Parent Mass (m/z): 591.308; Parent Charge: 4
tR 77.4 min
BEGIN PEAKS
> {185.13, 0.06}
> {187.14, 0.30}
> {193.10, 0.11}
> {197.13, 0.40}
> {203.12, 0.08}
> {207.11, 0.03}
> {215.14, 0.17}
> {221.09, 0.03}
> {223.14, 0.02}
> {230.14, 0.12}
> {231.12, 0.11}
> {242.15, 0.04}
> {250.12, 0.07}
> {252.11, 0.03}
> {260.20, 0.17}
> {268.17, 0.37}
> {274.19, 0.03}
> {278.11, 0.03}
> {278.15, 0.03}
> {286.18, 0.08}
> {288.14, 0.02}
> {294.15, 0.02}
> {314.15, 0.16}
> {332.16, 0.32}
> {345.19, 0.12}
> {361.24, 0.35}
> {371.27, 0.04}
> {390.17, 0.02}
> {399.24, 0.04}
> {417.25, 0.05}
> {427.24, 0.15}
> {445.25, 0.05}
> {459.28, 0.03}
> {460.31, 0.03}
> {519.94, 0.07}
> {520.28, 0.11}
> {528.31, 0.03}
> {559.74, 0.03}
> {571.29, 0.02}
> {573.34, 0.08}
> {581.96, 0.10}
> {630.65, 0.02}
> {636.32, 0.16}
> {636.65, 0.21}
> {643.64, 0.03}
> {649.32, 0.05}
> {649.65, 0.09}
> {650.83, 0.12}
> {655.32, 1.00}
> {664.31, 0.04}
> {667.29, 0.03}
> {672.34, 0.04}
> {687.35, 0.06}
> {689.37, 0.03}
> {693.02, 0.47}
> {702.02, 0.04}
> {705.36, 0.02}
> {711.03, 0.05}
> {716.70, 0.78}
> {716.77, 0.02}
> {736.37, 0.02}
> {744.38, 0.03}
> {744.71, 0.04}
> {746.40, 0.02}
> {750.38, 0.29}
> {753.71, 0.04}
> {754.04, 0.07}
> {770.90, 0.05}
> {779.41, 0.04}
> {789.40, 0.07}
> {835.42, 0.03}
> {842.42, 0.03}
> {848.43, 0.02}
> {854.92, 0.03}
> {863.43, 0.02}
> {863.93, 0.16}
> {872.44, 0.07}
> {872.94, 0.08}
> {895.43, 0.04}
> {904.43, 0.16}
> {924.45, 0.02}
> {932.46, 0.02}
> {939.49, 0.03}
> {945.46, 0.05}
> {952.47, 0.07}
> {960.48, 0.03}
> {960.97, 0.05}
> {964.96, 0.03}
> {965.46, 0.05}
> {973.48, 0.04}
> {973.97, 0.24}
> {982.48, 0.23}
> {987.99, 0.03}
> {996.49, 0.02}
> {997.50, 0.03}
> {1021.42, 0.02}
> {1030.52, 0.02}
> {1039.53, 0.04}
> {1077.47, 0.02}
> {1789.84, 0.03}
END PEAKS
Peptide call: LTAIGYGETRPVATNETEAGRR (confident, 99%)
Calculated monoisotopic mass: 2361.2037 Da
Bonds covered: 12 of 21
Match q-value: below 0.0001
From protein: OmpA family protein (CT1353, Q8KCR0)
Protein positions: 184-205
Organism: Chlorobaculum tepidum
Stretches of unproven order: G7-E8, T9-R10, P11-T14, N15-E16, T17-E18, G20-R22
Ions assigned:
185.13: internal-AI
187.14: a2
193.10: internal-GY-CO
197.13: b2-H2O
215.14: b2
221.09: internal-GY
230.14: y4²⁺
242.15: internal-AIG
268.17: b3-H2O
278.11: internal-GYG
286.18: b3
345.19: y6²⁺
459.28: y4
519.94: y14³⁺
520.28: y14³⁺ iso1
571.29: y5-NH3
581.96: y16³⁺
636.32: y17³⁺
636.65: y17³⁺ iso1
650.83: y12²⁺
655.32: y18³⁺
672.34: y6-NH3
689.37: y6
693.02: y19³⁺
716.70: y20³⁺
750.38: y21³⁺
770.90: y14-NH3²⁺
779.41: y14²⁺
835.42: y15-NH3²⁺
863.43: y16-H2O²⁺
863.93: y16-NH3²⁺
872.44: y16²⁺
872.94: y16²⁺ iso1
932.46: y8
945.46: y17-NH3²⁺
952.47: b18²⁺
973.48: y18-H2O²⁺
973.97: y18-NH3²⁺
982.48: y18²⁺
987.99: b19²⁺
1030.52: y19-NH3²⁺

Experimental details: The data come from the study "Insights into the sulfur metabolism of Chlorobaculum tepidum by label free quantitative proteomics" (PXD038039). The sample material stems from Chlorobaculum tepidum TLS. Conditions of this sample: material: whole cell lysate; time: 20 hours post incubation. Protease used: trypsin. These are HCD spectra.